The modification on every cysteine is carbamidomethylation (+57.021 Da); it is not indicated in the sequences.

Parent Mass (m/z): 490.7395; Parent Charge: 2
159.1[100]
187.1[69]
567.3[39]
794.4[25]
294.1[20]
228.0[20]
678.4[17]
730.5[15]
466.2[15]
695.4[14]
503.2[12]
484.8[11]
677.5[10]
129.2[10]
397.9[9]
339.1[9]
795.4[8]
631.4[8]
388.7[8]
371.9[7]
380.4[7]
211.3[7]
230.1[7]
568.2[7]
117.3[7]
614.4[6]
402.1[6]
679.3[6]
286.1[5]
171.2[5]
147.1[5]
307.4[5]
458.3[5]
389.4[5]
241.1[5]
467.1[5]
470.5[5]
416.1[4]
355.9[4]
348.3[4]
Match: SVVQTGDM[Oxidation]K - very strong
Calculated mass: 979.4644 Da | Bond coverage: 6 of 8 | Protein: DUF305 domain-containing protein (BK022_13360, A0A1S1P4R1) | Residues: 91-99 | Taxon: Methylorubrum extorquens | Observed mass: 979.464 Da | Order not shown by the fragments: S1-V2, G6-D7
Interpreted peaks: 147.1: y1, 159.1: a2, 187.1: b2, 286.1: b3, 294.1: y2, 348.3: y6 2+, 397.9: y7 2+, 466.2: y4, 467.1: y4 13C, 567.3: y5, 568.2: y5 13C, 678.4: y6-NH3, 679.3: y6-NH3 13C, 695.4: y6, 794.4: y7, 795.4: y7 13C

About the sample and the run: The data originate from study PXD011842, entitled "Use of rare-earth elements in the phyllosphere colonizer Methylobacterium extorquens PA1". In terms of species, the sample is from Methylorubrum extorquens PA1. The sample: strain: PA1; material: bacterial cells; setting: in planta (Arabidopsis thaliana phyllosphere). Proteins were cut into peptides with trypsin. The mass spectrometer used was Orbitrap Fusion, with HCD as the fragmentation method. The fragment scans are low resolution (about ±0.5 m/z).